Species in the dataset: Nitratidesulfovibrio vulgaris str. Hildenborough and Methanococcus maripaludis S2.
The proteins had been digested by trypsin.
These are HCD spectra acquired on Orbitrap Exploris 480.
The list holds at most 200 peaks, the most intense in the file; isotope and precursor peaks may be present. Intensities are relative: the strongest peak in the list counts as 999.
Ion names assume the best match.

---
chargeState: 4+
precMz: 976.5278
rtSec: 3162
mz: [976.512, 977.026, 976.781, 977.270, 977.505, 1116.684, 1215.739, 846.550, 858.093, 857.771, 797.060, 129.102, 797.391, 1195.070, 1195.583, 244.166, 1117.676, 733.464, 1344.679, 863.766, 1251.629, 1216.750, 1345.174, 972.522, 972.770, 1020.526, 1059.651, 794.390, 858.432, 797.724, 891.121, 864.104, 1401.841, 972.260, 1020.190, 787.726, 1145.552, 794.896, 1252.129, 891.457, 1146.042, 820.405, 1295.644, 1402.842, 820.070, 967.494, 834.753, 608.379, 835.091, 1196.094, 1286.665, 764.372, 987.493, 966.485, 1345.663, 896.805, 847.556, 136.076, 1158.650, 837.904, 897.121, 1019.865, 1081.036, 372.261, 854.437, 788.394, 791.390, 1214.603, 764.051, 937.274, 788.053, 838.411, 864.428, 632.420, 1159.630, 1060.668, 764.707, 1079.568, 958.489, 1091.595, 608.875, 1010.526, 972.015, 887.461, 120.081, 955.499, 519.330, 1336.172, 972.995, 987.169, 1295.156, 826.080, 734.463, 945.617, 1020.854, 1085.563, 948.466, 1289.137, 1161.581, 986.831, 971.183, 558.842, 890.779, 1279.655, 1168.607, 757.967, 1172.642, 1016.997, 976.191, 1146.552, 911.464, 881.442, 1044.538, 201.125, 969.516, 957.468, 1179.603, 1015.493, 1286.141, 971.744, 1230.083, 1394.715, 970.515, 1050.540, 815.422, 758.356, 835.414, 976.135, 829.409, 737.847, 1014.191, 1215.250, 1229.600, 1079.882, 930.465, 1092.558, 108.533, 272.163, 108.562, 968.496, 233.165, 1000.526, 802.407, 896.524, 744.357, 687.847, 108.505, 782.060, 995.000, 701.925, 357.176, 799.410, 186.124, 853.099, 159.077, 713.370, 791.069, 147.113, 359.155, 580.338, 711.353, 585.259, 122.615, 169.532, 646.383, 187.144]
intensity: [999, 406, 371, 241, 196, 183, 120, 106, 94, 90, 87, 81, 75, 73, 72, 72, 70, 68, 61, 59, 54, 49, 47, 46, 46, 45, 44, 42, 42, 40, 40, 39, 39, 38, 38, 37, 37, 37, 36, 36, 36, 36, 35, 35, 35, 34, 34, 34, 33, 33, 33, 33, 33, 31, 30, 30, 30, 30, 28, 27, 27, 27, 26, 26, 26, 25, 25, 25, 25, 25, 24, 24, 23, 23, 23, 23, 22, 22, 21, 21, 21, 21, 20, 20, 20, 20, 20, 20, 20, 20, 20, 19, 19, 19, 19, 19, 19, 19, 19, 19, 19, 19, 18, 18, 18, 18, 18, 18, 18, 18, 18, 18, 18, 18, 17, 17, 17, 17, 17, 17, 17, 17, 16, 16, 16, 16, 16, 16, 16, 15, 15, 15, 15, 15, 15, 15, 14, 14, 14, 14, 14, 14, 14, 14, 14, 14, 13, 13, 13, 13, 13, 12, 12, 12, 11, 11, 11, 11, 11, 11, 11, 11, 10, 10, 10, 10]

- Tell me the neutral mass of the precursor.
  Evaluating 4 × (m/z − 1.00728) gives 3902.082 Da.

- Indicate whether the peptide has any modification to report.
  No, none.

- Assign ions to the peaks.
  imm(F)	120.081
y1-H2O	129.102
y1	147.113
b2	159.077
int. IS	201.125
y2	244.166
b3	272.163
int. LEN	357.176
int. ETGA	359.155
y3	372.261
y4	519.330
y10 2+	558.842
y11 2+	608.379
y5	632.420
y6	733.464
y6 M+1	734.463
b14 2+	737.847
y14 2+	757.967
b22 3+	764.051
b15 2+	794.390
b15 2+ M+1	794.896
b23 3+	797.060
b23 3+ M+1	797.391
b23 3+ M+2	797.724
b16-NH3 2+	829.409
b24 3+	834.753
b24 3+ M+1	835.091
b16 2+	837.904
b16 2+ M+1	838.411
y7	846.550
y7 M+1	847.556
b25 3+	863.766
b25 3+ M+1	864.104
b26 3+	896.805
y8	945.617
b18-H2O 2+	957.468
b18 2+	966.485
precursor-H2O 4+	972.015
precursor-NH3 4+	972.260
b29 3+	986.831
b29 3+ M+1	987.169
b19 2+	1016.997
b30 3+	1019.865
y9	1059.651
b21 2+	1081.036
y10	1116.684
b22 2+	1145.552
y22 2+	1158.650
b23 2+	1195.070
y11	1215.739
y11 M+1	1216.750
b24 2+	1251.629
b24 2+ M+1	1252.129
b25-H2O 2+	1286.141
b25 2+	1295.156
b26-NH3 2+	1336.172
b26 2+	1344.679
b26 2+ M+1	1345.174
y13	1401.841
y13 M+1	1402.842

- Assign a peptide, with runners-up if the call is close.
  1. SALENGDKAEMAEKISKETGAEVISVVGNVITIFKPK, secure, 99%

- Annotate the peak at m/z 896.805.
  Peak at m/z 896.805, assigned b26 3+: the first 26 residues (SALENGDKAEMAEKISKETGAEVISV), charge 3+.

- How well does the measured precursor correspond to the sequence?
  +2.8 ppm, based on a calculated m/z of 976.5250.